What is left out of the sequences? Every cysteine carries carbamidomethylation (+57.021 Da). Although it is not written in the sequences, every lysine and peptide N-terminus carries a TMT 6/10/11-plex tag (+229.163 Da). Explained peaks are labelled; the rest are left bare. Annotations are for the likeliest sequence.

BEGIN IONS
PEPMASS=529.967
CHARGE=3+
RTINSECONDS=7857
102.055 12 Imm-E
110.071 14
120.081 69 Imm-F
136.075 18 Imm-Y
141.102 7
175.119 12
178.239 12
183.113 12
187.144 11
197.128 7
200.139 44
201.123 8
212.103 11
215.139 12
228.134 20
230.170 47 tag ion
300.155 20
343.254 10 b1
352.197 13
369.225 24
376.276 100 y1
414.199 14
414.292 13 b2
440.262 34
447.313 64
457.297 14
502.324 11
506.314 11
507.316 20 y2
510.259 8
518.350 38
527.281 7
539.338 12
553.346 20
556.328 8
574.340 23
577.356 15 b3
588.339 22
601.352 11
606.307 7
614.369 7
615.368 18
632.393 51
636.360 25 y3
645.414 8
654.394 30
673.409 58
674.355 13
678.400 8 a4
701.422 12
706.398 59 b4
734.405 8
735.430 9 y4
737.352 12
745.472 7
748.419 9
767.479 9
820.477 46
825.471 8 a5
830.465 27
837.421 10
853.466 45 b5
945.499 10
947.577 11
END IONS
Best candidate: IAYEFVEMK [0.99]
Mods: only the fixed ones; Monoisotopic mass: 1586.8784 Da; Matched intensity: 34%; Bonds covered: 8 of 8; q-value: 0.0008; Protein: adenosine deaminase (ADA, A0ABI7YGA6); Protein positions: 82-90; Precursor neutral mass: 1586.879 Da; Stretches of unproven order: none

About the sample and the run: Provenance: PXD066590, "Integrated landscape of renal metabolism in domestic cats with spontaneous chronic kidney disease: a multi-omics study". Species: Felis catus. Sample details: material: kidney medulla. Protein cleavage by trypsin. MS used: Orbitrap Fusion Lumos.